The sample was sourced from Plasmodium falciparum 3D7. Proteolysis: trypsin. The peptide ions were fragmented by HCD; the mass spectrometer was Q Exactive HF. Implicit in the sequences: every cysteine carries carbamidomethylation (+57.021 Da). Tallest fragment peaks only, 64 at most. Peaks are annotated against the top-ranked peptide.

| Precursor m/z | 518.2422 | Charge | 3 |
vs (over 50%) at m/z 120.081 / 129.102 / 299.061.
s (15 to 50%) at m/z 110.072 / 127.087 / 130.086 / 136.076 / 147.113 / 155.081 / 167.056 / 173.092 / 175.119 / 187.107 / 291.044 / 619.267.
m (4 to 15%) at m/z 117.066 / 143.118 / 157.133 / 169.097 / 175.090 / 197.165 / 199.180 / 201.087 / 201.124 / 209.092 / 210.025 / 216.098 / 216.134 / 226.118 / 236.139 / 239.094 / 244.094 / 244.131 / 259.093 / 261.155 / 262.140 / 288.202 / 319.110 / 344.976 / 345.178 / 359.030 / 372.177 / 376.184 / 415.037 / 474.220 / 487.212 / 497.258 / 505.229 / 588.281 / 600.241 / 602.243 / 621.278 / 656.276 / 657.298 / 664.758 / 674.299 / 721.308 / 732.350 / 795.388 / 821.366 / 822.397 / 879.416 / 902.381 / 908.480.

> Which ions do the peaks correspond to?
[(147.11, "y(1)"), (262.14, "y(2)"), (376.18, "y(3)"), (505.23, "y(4)"), (619.27, "y(5)"), (732.35, "y(6)"), (879.42, "y(7)"), (201.09, "b(2)"), (674.30, "b(6)"), (821.37, "b(7)"), (129.10, "y(1)-H2O"), (130.09, "y(1)-NH3"), (244.13, "y(2)-H2O"), (487.21, "y(4)-H2O"), (602.24, "y(5)-NH3"), (173.09, "a(2)"), (345.18, "internal ESK"), (474.22, "internal ESKE"), (120.08, "Imm-F")]

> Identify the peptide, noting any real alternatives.
AESKEEFINENDK
Probability correct: 0.99

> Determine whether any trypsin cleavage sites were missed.
Cleavage was missed after K4, for a total of 1.

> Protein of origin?
Erythrocyte membrane-associated antigen (PF3D7_0703500, Q8IC35), residues 823 to 835.

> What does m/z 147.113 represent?
m/z: 147.113 | Ion: y(1) | Description: the last residue (K), charge 1+

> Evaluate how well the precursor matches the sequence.
Expected m/z 518.2424; deviation -0.3 ppm.